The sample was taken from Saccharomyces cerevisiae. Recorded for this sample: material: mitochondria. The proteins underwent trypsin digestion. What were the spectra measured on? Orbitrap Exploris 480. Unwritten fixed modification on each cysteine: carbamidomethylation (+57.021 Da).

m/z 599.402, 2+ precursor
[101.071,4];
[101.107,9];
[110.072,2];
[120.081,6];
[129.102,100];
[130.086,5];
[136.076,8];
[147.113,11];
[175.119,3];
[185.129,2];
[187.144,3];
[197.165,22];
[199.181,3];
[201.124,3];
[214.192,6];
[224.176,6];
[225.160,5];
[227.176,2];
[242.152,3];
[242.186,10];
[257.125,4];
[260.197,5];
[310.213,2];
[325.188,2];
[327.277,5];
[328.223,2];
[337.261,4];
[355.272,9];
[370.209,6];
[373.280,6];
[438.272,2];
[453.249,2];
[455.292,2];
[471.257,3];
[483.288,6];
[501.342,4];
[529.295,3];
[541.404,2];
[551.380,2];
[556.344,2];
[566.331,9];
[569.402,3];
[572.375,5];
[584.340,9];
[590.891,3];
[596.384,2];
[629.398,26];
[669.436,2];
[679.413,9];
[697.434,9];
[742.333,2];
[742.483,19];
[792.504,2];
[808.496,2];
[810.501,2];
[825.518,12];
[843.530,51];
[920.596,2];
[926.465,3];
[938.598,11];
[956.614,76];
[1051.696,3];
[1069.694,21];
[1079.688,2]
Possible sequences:
- KIITIGAQLLK	99%
Modifications: none; Molecular formula: C56H104N14O14; Calculated mass: 1196.7856 Da; Bond coverage: 10 of 10; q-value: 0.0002; From protein: Succinate/fumarate mitochondrial transporter (SFC1, P33303); Protein positions: 258-268; Order not shown by the fragments: none
Fragment ions: 129.10: y1-H2O, 956.61: y9, 843.53: y8, 629.40: y6, 1069.69: y10, 742.48: y7, 825.52: b8, 147.11: y1, 938.60: b9, 242.19: b2, 355.27: b3, 101.11: a1, 373.28: y3, 224.18: b2-H2O, 370.21: internal IGAQ, 214.19: a2, 260.20: y2, 327.28: a3, 225.16: b2-NH3, 572.38: y5, 130.09: y1-NH3, 501.34: y4, 257.13: internal GAQ, 337.26: b3-H2O, 101.07: Q immonium, 569.40: b5, 199.18: internal II-CO, 590.89: p-NH3++, 242.15: internal QL, 1051.70: b10, 310.21: internal IIT-H2O, 541.40: a5, 808.50: b8-NH3, 328.22: internal IIT, 227.18: internal II, 920.60: b9-H2O